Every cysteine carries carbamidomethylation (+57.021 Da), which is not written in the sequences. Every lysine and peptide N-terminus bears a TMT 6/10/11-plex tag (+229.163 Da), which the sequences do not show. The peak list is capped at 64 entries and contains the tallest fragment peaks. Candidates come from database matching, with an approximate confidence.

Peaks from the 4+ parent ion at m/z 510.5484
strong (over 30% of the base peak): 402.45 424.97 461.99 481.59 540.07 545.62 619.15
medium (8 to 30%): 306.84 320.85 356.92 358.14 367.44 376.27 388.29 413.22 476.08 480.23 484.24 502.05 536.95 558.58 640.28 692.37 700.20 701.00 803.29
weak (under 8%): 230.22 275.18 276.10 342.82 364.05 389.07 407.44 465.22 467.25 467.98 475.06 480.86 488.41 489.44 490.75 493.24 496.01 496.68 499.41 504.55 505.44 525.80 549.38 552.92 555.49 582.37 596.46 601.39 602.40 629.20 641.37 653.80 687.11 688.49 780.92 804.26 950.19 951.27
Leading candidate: HICYFQIDKK
Reliability: 99%
Could also be: none in contention
Mods: only the fixed ones
Theoretical neutral mass: 2038.1642 Da
Mass error: +0.1 ppm
Matched intensity: 62%
Bonds covered: 9 of 9
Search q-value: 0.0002
From protein: Dipeptidyl peptidase 4 (DPP4, P27487)
Organism: Homo sapiens
Annotated peaks:
545.62	y5²⁺
481.59	y4²⁺
424.97	y3²⁺
619.15	y6²⁺
402.45	b4²⁺
540.07	b6²⁺
320.85	b3²⁺
476.08	b5²⁺
700.20	y7²⁺
480.23	b2
803.29	b4
640.28	b3
558.58	y9³⁺
413.22	y6³⁺
376.27	y1
596.46	b7²⁺
804.26	b4+i
653.80	b8²⁺
641.37	b3+i

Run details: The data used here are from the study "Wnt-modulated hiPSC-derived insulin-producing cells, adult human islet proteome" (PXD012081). Organism of origin: Homo sapiens. Sample details: run type: fraction series; material: hiPSC-derived pancreatic endocrine cells and adult pancreatic islets (mixed in TMT pool); extract: basic pH reversed-phase peptide fraction. Digestion was done with trypsin. Instrument and fragmentation method: Orbitrap Fusion, CID. Expect fragment mass errors of up to 0.5 m/z.